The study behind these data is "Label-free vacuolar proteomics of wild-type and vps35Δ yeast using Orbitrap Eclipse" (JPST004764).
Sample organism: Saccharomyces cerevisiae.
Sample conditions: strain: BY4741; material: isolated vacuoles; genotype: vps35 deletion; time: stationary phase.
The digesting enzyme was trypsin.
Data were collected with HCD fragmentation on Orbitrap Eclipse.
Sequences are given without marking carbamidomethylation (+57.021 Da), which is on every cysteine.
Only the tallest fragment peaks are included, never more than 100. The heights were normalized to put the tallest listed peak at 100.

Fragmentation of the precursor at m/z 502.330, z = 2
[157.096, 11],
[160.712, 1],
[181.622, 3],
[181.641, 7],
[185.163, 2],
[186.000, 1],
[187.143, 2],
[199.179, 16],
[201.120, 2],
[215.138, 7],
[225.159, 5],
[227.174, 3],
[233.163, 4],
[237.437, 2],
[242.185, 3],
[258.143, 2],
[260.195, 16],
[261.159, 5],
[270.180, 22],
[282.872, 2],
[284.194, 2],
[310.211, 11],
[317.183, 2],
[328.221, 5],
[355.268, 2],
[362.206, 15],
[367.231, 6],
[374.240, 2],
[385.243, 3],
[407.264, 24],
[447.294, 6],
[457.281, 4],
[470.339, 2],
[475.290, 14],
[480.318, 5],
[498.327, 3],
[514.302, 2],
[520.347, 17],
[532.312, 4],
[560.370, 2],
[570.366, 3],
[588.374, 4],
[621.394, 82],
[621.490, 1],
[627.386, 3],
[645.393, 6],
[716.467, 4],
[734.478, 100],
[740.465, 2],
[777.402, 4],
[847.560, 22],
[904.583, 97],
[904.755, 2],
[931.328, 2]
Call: VGIITLFLK - 99%
Calculated mass: 1002.6478 Da
Intensity explained: 84%
From protein: Glucose-signaling factor 2 (GSF2, Q04697)
Location: 191-199
Protein's organism: Saccharomyces cerevisiae
Observed mass: 1002.645 Da
Identified fragments:
mz,ion
157.096,b2
187.143,internal IT-28
199.179,internal II-28
215.138,internal IT
227.174,internal II
233.163,internal LF-28
242.185,a3
260.195,y2
261.159,internal LF
270.180,b3
284.194,internal GII
310.211,internal IIT-18
328.221,internal IIT
362.206,internal TLF
374.240,internal LFL
385.243,internal GIIT
407.264,y3
475.290,internal ITLF
520.347,y4
621.394,y5
716.467,y6-18
734.478,y6
847.560,y7
904.583,y8